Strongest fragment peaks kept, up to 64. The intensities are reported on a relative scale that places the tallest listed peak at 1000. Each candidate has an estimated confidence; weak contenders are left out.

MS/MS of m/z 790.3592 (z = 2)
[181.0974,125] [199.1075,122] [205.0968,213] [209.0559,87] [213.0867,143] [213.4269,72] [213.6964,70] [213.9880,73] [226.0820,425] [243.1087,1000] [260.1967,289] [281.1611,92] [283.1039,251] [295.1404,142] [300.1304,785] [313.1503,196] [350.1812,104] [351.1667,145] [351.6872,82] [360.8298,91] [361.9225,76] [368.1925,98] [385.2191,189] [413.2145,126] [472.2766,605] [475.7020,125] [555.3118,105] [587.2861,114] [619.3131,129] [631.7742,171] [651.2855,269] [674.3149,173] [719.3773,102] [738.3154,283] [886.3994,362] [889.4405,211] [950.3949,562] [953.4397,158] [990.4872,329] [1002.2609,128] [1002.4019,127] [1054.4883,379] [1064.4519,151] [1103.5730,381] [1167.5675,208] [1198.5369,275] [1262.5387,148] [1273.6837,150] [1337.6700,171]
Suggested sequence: GFLPTNPDSPMM[Oxidation]EK
Estimated confidence: about even, 55%
Next best: GFLPTNPDSPM[Oxidation]MEK (less likely, 35%)
The site of the modification is ambiguous.
Protein: corrinoid adenosyltransferase (btuR, Q8KDV3)
Location: 66-79
Observed mass: 1578.704 Da
Identified fragments, taking the likeliest candidate:
[181.0974,125] [unknown] [199.1075,122] [unknown] [205.0968,213] [b2] [209.0559,87] [unknown] [213.0867,143] [unknown] [213.4269,72] [unknown] [213.6964,70] [unknown] [213.9880,73] [unknown] [226.0820,425] [unknown] [243.1087,1000] [unknown] [260.1967,289] [unknown] [281.1611,92] [unknown] [283.1039,251] [unknown] [295.1404,142] [unknown] [300.1304,785] [unknown] [313.1503,196] [unknown] [350.1812,104] [unknown] [351.1667,145] [unknown] [351.6872,82] [unknown] [360.8298,91] [unknown] [361.9225,76] [unknown] [368.1925,98] [unknown] [385.2191,189] [unknown] [413.2145,126] [unknown] [472.2766,605] [unknown] [475.7020,125] [y8++] [555.3118,105] [unknown] [587.2861,114] [y5-CH4SO] [619.3131,129] [unknown] [631.7742,171] [y11++] [651.2855,269] [y5] [674.3149,173] [y6-CH4SO] [719.3773,102] [unknown] [738.3154,283] [y6] [886.3994,362] [y8-CH4SO] [889.4405,211] [unknown] [950.3949,562] [y8] [953.4397,158] [unknown] [990.4872,329] [unknown] [1002.2609,128] [unknown] [1002.4019,127] [unknown] [1054.4883,379] [unknown] [1064.4519,151] [unknown] [1103.5730,381] [unknown] [1167.5675,208] [unknown] [1198.5369,275] [y11-CH4SO] [1262.5387,148] [y11] [1273.6837,150] [unknown] [1337.6700,171] [unknown]
Likely interfering peptide: NQGIITGNYM[Oxidation]PDLK (2+, m/z 790.39): 243.1087 -> b2; 260.1967 -> y2; 300.1304 -> b3; 413.2145 -> b4; 472.2766 -> y4; 619.3131 -> y5; 953.4397 -> y8; 1054.4883 -> y9; 1167.5675 -> y10; 1337.6700 -> y12

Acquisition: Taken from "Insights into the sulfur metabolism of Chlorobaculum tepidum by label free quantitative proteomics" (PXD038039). Origin (species): Chlorobaculum tepidum TLS. Sample conditions: material: whole cell lysate; time: 40 hours post incubation. The protease used was trypsin. Tandem mass spectra were obtained by HCD.